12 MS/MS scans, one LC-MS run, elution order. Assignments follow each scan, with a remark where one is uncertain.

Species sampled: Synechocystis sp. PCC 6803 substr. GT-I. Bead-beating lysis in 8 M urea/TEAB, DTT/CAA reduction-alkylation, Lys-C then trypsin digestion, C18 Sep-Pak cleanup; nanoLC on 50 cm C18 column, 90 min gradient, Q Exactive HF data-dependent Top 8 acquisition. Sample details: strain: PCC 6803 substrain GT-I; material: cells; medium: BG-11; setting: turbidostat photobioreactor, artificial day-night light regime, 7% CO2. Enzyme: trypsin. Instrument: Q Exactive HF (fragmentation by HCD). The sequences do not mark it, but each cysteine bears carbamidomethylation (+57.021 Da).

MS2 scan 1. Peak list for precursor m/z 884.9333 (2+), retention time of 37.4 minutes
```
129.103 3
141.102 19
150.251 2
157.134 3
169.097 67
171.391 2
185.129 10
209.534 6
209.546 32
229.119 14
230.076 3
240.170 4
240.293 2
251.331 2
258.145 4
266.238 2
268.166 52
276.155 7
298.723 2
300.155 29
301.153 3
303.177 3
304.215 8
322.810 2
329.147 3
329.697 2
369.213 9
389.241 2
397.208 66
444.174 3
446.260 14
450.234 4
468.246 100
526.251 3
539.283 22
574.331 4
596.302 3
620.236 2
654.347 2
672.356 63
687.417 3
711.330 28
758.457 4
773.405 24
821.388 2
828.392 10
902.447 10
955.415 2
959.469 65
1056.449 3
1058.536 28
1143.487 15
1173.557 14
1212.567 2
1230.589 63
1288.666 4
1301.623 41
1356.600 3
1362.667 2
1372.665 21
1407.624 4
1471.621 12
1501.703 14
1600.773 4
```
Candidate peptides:
- (+26.02)-AAVEAAGDVGETPEGLEK [90%]
Error: -0.4 ppm
Protein match: Negative aliphatic amidase regulator (amiC, P74390)
Protein positions: 346-363
Order taken from the database: A1-A2, P13-E14, E17-K18
Ion assignments:
* 129.103 = y1-18
* 141.102 = a2
* 169.097 = b2
* 229.119 = int(VE)
* 240.170 = a3
* 258.145 = y2-18
* 268.166 = b3
* 276.155 = y2
* 300.155 = int(AVE)
* 329.147 = int(EAAG)
* 369.213 = a4
* 389.241 = y3
* 397.208 = b4
* 446.260 = y4
* 450.234 = b5-18
* 468.246 = b5
* 526.251 = int(PEGLE)
* 539.283 = b6
* 596.302 = b7
* 654.347 = y6-18
* 672.356 = y6
* 711.330 = b8
* 773.405 = y7
* 902.447 = y8
* 959.469 = y9
* 1058.536 = y10
* 1173.557 = y11
* 1212.567 = y12-18
* 1230.589 = y12
* 1301.623 = y13
* 1372.665 = y14
* 1501.703 = y15
* 1600.773 = y16

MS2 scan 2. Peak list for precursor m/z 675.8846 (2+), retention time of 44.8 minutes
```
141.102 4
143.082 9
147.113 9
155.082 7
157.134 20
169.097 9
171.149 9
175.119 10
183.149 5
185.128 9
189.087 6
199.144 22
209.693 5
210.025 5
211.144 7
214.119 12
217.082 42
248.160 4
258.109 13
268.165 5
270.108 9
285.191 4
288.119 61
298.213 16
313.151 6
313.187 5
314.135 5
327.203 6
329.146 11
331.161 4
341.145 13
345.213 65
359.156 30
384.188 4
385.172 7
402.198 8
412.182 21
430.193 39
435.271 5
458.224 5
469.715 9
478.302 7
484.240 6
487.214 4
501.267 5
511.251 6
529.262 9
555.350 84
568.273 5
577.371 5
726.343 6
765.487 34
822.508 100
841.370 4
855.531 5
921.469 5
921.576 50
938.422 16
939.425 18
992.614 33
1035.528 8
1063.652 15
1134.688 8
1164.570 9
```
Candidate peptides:
- TN(+0.98)AAAVGPIPLPTK [98%]
Error: -0.6 ppm
Protein match: Small ribosomal subunit protein uS10 (rpsJ, P74226)
Protein positions: 35-48
Order taken from the database: T1-N2, P8-I9, P10-L11
Ion assignments:
* 143.082 = int(AA)
* 147.113 = y1
* 155.082 = int(GP)
* 183.149 = int(PI-28)
* 189.087 = a2
* 211.144 = int(PI)
* 214.119 = int(AAA)
* 217.082 = b2
* 248.160 = y2
* 258.109 = int(N(+0.98)AA)
* 268.165 = int(GPI)
* 270.108 = b3-18
* 288.119 = b3
* 313.187 = int(AAAV)
* 327.203 = y3-18
* 329.146 = int(N(+0.98)AAA)
* 331.161 = a4
* 341.145 = b4-18
* 345.213 = y3
* 359.156 = b4
* 402.198 = a5
* 412.182 = b5-18
* 430.193 = b5
* 501.267 = a6
* 511.251 = b6-18
* 529.262 = b6
* 555.350 = y5
* 568.273 = b7-18
* 765.487 = y7
* 822.508 = y8
* 921.576 = y9
* 992.614 = y10
* 1063.652 = y11
* 1134.688 = y12

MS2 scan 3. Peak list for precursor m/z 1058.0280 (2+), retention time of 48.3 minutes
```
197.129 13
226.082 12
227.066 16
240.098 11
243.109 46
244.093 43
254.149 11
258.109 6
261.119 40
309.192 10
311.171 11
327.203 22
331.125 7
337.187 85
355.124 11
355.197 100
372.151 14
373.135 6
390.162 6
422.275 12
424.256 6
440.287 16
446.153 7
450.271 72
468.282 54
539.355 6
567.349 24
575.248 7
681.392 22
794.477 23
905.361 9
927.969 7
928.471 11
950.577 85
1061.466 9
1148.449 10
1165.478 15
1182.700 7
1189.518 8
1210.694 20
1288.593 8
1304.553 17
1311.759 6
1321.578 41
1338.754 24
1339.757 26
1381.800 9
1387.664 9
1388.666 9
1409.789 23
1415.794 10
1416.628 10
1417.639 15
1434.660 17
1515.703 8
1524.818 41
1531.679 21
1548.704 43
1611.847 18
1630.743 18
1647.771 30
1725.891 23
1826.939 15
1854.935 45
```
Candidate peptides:
- (+26.02)-LGGTIVNIRPYQADSNEQN [90%]
Error: +1.0 ppm
Protein match: Phycobilisome 8.9 kDa linker polypeptide, phycocyanin-associated, rod (cpcD, P73202)
Protein positions: 65-83
Order taken from the database: L1-G2, P10-Y11, Q18-N19
Ion assignments:
* 197.129 = b2
* 240.098 = int(EQ-18)
* 243.109 = y2-18
* 244.093 = y2-17
* 254.149 = b3
* 258.109 = int(EQ)
* 261.119 = y2
* 327.203 = a4
* 331.125 = int(SNE)
* 337.187 = b4-18
* 355.197 = b4
* 372.151 = y3-18
* 373.135 = y3-17
* 390.162 = y3
* 440.287 = a5
* 446.153 = int(DSNE)
* 450.271 = b5-18
* 468.282 = b5
* 539.355 = a6
* 567.349 = b6
* 575.248 = int(PYQAD)
* 681.392 = b7
* 794.477 = b8
* 905.361 = y8
* 927.969 = b17^2+
* 928.471 = b17^2+ iso1
* 950.577 = b9
* 1148.449 = y10-17
* 1165.478 = y10
* 1182.700 = a11
* 1210.694 = b11
* 1304.553 = y11-17
* 1321.578 = y11
* 1338.754 = b12
* 1339.757 = b12 iso1
* 1381.800 = a13
* 1409.789 = b13
* 1417.639 = y12-17
* 1434.660 = y12
* 1524.818 = b14
* 1531.679 = y13-17
* 1548.704 = y13
* 1611.847 = b15
* 1630.743 = y14-17
* 1647.771 = y14
* 1725.891 = b16
* 1826.939 = a17
* 1854.935 = b17

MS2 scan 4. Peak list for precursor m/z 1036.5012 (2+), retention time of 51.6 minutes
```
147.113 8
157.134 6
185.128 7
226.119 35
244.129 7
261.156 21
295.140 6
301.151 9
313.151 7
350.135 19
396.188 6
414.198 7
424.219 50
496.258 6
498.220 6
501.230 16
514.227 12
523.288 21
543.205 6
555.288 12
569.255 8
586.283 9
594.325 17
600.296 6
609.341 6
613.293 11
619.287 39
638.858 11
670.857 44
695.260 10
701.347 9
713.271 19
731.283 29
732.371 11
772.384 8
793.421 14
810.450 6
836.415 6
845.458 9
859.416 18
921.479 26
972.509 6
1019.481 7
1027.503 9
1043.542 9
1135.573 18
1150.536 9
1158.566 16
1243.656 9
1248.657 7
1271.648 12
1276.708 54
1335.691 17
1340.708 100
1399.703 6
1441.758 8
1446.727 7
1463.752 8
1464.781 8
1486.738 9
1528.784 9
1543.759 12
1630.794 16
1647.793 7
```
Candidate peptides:
- SDDPQSTPPAMVLLPEAM(+15.99)R isolated at M+1 [90%]
Protein match: Heat shock protein (htpG, P74702)
Protein positions: 545-563
Order taken from the database: S1-Q5, P9-V12, P15-R19
Ion assignments:
* 295.140 = int(PQS-18)
* 313.151 = int(PQS)
* 414.198 = int(PQST)
* 496.258 = int(PPAMV)
* 543.205 = b5
* 555.288 = y5-64
* 609.341 = int(PPAMVL)
* 619.287 = y5
* 638.858 = y12-64^2+
* 670.857 = y12^2+
* 713.271 = b7-18
* 731.283 = b7
* 732.371 = y6
* 845.458 = y7
* 1243.656 = y11
* 1276.708 = y12-64
* 1340.708 = y12
* 1441.758 = y13
* 1464.781 = y14-64
* 1528.784 = y14

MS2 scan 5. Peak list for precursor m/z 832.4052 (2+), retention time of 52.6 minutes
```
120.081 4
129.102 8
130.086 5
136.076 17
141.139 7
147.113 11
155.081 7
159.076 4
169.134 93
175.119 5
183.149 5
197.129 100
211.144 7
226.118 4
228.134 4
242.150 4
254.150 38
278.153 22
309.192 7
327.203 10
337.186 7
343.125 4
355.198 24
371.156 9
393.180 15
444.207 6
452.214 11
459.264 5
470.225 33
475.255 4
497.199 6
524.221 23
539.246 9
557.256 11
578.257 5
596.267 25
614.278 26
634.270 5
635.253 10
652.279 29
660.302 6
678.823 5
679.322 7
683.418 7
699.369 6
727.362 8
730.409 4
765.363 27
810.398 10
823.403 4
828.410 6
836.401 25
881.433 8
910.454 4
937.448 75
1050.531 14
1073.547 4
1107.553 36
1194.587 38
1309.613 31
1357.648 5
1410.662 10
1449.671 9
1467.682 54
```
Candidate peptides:
- (+26.02)-VAGTDSGITALQMDMK [85%]
Error: +0.1 ppm
Protein match: Polyribonucleotide nucleotidyltransferase (pnp, P72659)
Protein positions: 506-521
Order taken from the database: V1-A2
Ion assignments:
* 129.102 = y1-18
* 130.086 = y1-17
* 147.113 = y1
* 159.076 = int(GT)
* 169.134 = a2
* 197.129 = b2
* 242.150 = int(LQ)
* 254.150 = b3
* 278.153 = y2
* 327.203 = a4
* 337.186 = b4-18
* 355.198 = b4
* 393.180 = y3
* 452.214 = b5-18
* 470.225 = b5
* 524.221 = y4
* 539.246 = b6-18
* 557.256 = b6
* 596.267 = b7-18
* 614.278 = b7
* 634.270 = y5-18
* 635.253 = y5-17
* 652.279 = y5
* 699.369 = a8
* 727.362 = b8
* 765.363 = y6
* 810.398 = b9-18
* 823.403 = prec-18^2+
* 828.410 = b9
* 836.401 = y7
* 881.433 = b10-18
* 937.448 = y8
* 1050.531 = y9
* 1107.553 = y10
* 1194.587 = y11
* 1309.613 = y12
* 1410.662 = y13
* 1449.671 = y14-18
* 1467.682 = y14

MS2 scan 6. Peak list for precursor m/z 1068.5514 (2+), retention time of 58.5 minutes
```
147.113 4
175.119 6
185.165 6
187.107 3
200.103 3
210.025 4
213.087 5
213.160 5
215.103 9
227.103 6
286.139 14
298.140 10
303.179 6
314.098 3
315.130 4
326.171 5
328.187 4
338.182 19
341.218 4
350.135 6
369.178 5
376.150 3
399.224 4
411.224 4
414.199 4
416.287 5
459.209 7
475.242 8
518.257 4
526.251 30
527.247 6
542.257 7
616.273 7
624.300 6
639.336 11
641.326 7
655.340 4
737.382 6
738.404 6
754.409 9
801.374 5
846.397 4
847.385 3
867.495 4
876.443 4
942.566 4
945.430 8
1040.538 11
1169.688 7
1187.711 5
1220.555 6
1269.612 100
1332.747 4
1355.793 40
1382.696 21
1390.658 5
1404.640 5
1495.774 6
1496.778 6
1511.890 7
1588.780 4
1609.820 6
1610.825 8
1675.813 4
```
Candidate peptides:
- IVN(+0.98)AQNLLPQVTIDYDYR [99%]
Error: -0.8 ppm
Protein match: Magnesium-chelatase subunit ChlI (chlI, P51634)
Protein positions: 258-275
Order taken from the database: I1-V2, P9-V11, T12-D14, Y15-D16
Ion assignments:
* 175.119 = y1
* 185.165 = a2
* 187.107 = int(VN(+0.98)-28)
* 200.103 = int(AQ)
* 213.160 = b2
* 215.103 = int(VN(+0.98))
* 286.139 = int(VN(+0.98)A)
* 315.130 = int(N(+0.98)AQ)
* 328.187 = b3
* 338.182 = y2
* 341.218 = int(NLL)
* 399.224 = b4
* 414.199 = int(VN(+0.98)AQ)
* 616.273 = y4
* 624.300 = b6-17
* 641.326 = b6
* 737.382 = b7-17
* 754.409 = b7
* 867.495 = b8
* 945.430 = y7
* 1269.612 = y10
* 1382.696 = y11
* 1495.774 = y12
* 1496.778 = y12 iso1
* 1609.820 = y13
* 1610.825 = y13 iso1

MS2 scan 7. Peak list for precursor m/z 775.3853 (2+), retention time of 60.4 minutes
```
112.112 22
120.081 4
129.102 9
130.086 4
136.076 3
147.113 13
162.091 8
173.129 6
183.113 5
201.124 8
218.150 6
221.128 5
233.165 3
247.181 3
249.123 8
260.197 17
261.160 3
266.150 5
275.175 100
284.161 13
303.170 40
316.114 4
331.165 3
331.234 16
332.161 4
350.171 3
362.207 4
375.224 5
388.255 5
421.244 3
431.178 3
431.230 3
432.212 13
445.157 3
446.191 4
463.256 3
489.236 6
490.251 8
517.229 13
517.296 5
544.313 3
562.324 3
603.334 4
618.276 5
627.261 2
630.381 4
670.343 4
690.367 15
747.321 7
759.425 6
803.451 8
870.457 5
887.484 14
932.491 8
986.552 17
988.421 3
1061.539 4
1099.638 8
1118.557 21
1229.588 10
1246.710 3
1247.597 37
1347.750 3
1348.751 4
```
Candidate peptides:
- (+26.02)-YLEGEEISIDDIK [80%]
Ion assignments:
* 129.102 = y1-18
* 130.086 = y1-17
* 136.076 = immonium Y
* 147.113 = y1
* 162.091 = a1
* 173.129 = int(IS-28)
* 183.113 = int(IS-18)
* 201.124 = int(IS)
* 260.197 = y2
* 275.175 = a2
* 303.170 = b2
* 316.114 = int(EGE)
* 375.224 = y3
* 431.178 = int(SIDD)
* 432.212 = b3
* 445.157 = int(EGEE)
* 489.236 = b4
* 490.251 = y4
* 603.334 = y5
* 618.276 = b5
* 690.367 = y6
* 747.321 = b6
* 803.451 = y7
* 932.491 = y8
* 1061.539 = y9
* 1118.557 = y10
* 1229.588 = y11-18
* 1247.597 = y11

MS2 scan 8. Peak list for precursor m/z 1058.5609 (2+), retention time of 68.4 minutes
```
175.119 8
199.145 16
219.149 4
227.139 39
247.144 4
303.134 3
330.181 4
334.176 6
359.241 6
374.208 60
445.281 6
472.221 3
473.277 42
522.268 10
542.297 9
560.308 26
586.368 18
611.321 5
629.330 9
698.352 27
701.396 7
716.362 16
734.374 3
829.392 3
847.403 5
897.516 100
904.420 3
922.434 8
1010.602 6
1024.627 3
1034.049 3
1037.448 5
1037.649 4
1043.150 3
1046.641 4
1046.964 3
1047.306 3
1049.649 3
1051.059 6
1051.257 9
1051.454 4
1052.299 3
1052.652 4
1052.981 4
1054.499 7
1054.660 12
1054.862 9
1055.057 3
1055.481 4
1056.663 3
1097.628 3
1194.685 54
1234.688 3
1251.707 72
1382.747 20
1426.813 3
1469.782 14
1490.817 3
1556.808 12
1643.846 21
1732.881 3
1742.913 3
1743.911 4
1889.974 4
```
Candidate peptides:
- (+26.02)-TVFVSSSMGPSIPVDINALR [80%]
Ion assignments:
* 175.119 = y1
* 199.145 = a2
* 219.149 = int(VF-28)
* 227.139 = b2
* 247.144 = int(VF)
* 334.176 = int(FVS)
* 359.241 = y3
* 374.208 = b3
* 445.281 = a4
* 473.277 = b4
* 542.297 = b5-18
* 560.308 = b5
* 586.368 = y5
* 629.330 = b6-18
* 701.396 = y6
* 716.362 = b7-18
* 734.374 = b7
* 847.403 = b8-18
* 897.516 = y8
* 904.420 = b9-18
* 922.434 = b9
* 1010.602 = y9
* 1097.628 = y10
* 1194.685 = y11
* 1234.688 = y12-17
* 1251.707 = y12
* 1382.747 = y13
* 1469.782 = y14
* 1556.808 = y15
* 1643.846 = b16
* 1742.913 = y17
* 1743.911 = y17 iso1
* 1889.974 = y18

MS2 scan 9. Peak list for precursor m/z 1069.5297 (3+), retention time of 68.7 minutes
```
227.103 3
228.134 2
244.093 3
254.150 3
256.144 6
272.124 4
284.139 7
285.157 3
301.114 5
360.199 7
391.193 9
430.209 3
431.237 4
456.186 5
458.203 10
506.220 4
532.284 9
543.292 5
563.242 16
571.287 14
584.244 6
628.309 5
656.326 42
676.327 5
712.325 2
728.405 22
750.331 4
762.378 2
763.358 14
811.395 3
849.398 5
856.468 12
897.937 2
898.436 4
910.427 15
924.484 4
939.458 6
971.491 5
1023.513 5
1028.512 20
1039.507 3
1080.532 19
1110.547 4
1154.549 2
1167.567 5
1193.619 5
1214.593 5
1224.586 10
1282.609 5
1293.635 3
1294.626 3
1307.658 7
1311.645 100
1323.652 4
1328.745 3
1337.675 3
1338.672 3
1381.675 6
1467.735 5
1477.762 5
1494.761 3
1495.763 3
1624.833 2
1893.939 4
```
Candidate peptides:
- N(+0.98)GVWLGPDVSQQVLDQGVPWGDQPVTAGQR isolated at M+2 [90%]
Protein match: D-alanine--D-alanine ligase (ddl, P73632)
Protein positions: 47-76
Order taken from the database: N1-V3, P7-V9, S10-Q11, D15-Q16, G17-V18, P24-V25, G28-R30
Ion assignments:
* 228.134 = int(QV)
* 244.093 = int(DQ)
* 254.150 = int(GVP)
* 256.144 = int(PW-28)
* 272.124 = b3
* 284.139 = int(PW)
* 285.157 = int(QGV)
* 301.114 = int(DQG)
* 360.199 = y3
* 430.209 = a4
* 431.237 = y4
* 456.186 = int(PWGD)
* 458.203 = b4
* 532.284 = y5
* 543.292 = a5
* 571.287 = b5
* 584.244 = int(PWGDQ)
* 628.309 = b6
* 656.326 = y12^2+
* 728.405 = y7
* 856.468 = y8
* 939.458 = b9
* 971.491 = y9
* 1028.512 = y10
* 1154.549 = b11
* 1214.593 = y11
* 1282.609 = b12
* 1293.635 = y12-18
* 1294.626 = y12-17
* 1311.645 = y12
* 1381.675 = b13
* 1467.735 = y14
* 1494.761 = b14
* 1495.763 = b14 iso1
* 1893.939 = b18

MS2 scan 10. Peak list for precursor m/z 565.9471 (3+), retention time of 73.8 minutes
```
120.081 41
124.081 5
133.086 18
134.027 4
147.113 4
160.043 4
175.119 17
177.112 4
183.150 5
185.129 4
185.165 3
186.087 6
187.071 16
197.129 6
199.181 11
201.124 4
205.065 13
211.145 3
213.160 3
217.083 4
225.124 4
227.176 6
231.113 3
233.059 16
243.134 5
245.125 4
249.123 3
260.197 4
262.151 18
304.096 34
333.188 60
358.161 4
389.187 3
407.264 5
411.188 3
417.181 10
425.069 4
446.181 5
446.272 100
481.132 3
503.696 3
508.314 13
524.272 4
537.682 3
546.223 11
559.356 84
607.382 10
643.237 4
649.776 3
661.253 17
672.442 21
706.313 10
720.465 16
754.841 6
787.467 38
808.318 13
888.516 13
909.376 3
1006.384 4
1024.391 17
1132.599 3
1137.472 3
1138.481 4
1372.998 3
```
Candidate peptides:
- CAALEDFTDILLASR isolated at M+1 [90%]
Protein match: Carboxyaminopropylagmatine dehydrogenase (slr0049, Q55131)
Protein positions: 20-34
Order taken from the database: C1-F7
Ion assignments:
* 120.081 = immonium F
* 175.119 = y1
* 185.129 = int(AL)
* 199.181 = int(IL-28)
* 217.083 = int(TD)
* 225.124 = int(LE-18)
* 227.176 = int(IL)
* 231.113 = int(FT-18)
* 243.134 = int(LE)
* 245.125 = y2-17
* 249.123 = int(FT)
* 262.151 = y2
* 333.188 = y3
* 358.161 = int(LED)
* 446.272 = y4
* 559.356 = y5
* 672.442 = y6
* 787.467 = y7
* 888.516 = y8
* 1132.599 = y10-18

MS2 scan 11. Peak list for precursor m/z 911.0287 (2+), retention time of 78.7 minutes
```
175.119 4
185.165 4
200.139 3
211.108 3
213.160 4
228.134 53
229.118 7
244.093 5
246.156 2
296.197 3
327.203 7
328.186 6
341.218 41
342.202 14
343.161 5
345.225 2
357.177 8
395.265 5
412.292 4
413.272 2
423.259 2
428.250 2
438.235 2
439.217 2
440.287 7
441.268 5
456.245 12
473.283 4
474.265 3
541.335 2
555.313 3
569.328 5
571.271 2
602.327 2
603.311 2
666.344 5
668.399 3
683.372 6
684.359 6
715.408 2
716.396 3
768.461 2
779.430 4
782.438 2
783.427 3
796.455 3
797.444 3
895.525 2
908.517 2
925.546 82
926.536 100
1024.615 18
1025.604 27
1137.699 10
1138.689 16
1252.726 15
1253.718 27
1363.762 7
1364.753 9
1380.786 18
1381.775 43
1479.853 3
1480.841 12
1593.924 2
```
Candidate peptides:
- INLVQ(+0.98)DLVPILEQVAR [75%]
- INLVQDLVPILEQ(+0.98)VAR [20%]
Positional isomers that this scan does not fully resolve.
Protein match: Chaperonin GroEL 1 (groEL1, Q05972)
Protein positions: 226-241
Ion assignments (best match):
* 175.119 = y1
* 185.165 = int(LV-28)
* 200.139 = a2
* 211.108 = b2-17
* 213.160 = int(LV)
* 228.134 = b2
* 229.118 = int(VQ(+0.98))
* 246.156 = y2
* 327.203 = int(NLV)
* 328.186 = int(DLV)
* 341.218 = b3
* 342.202 = int(LVQ(+0.98))
* 345.225 = y3
* 357.177 = int(EQV)
* 412.292 = a4
* 423.259 = b4-17
* 440.287 = b4
* 456.245 = int(NLVQ(+0.98))
* 473.283 = y4
* 541.335 = a5
* 569.328 = b5
* 602.327 = y5
* 666.344 = b6-18
* 684.359 = b6
* 715.408 = y6
* 779.430 = b7-18
* 797.444 = b7
* 908.517 = y8-17
* 925.546 = y8
* 1024.615 = y9
* 1137.699 = y10
* 1252.726 = y11
* 1363.762 = y12-18
* 1364.753 = y12-17
* 1381.775 = y12
* 1480.841 = y13
* 1593.924 = y14

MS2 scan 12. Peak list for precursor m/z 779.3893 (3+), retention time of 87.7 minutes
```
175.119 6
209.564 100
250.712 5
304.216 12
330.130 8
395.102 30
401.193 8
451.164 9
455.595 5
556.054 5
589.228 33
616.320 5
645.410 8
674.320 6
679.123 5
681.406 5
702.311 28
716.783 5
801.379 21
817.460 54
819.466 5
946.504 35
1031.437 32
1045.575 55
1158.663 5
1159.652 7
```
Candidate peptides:
- (+26.02)-VM(+15.99)SNDLVDDFIVEGDMLILR [85%]
Error: +0.9 ppm
Protein match: Transcription regulator LexA (lexA, P73722)
Protein positions: 114-133
Order taken from the database: V1-D5, G14-D15, M16-L19
Ion assignments:
* 175.119 = y1
* 330.130 = int(VDD)
* 589.228 = b5
* 645.410 = y5
* 674.320 = a6
* 702.311 = b6
* 801.379 = b7
* 817.460 = y7
* 946.504 = y8
* 1031.437 = b9
* 1045.575 = y9
* 1158.663 = y10